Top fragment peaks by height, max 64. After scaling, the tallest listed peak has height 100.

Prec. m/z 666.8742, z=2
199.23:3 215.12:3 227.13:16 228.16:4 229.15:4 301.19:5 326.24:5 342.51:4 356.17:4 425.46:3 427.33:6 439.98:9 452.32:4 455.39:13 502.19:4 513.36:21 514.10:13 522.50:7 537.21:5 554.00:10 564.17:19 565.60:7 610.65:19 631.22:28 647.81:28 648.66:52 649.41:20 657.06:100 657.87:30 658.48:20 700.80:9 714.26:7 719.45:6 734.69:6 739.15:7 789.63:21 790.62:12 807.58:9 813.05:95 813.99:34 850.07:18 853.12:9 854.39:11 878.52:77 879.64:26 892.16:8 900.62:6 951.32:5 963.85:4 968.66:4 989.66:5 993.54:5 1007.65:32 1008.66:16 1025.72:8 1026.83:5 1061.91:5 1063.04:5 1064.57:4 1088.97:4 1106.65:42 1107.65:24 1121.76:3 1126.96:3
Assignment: ILVEPESLSFAK
Confidence: 99%
Chemical formula: C62H101N13O19
Precursor mass error: +0.1 ppm
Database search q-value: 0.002
Measured neutral mass: 1331.734 Da
Fragment assignments:
- y4, 452.32
- y8, 878.52
- y8(2+), 439.98
- y9, 1007.65
- y10, 1106.65
- y10(2+), 554.00
- y11(2+), 610.65
- b2, 227.13
- b3, 326.24
- b4, 455.39
- b9, 968.66
- y9-H2O, 989.66
- a2, 199.23
- a4, 427.33
- y8 13C, 879.64
- y9 13C, 1008.66
- y10 13C, 1107.65

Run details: The sample under study is from Populus tremula x Populus alba. Sample conditions: strain: INRA 717-1B4; material: leaf; extract: chitin bead affinity pull-down, SDS-PAGE gel slice in-gel tryptic digest. The digestion used trypsin. MS instrument: LTQ Orbitrap Velos. The fragment scans are low resolution (about ±0.5 m/z).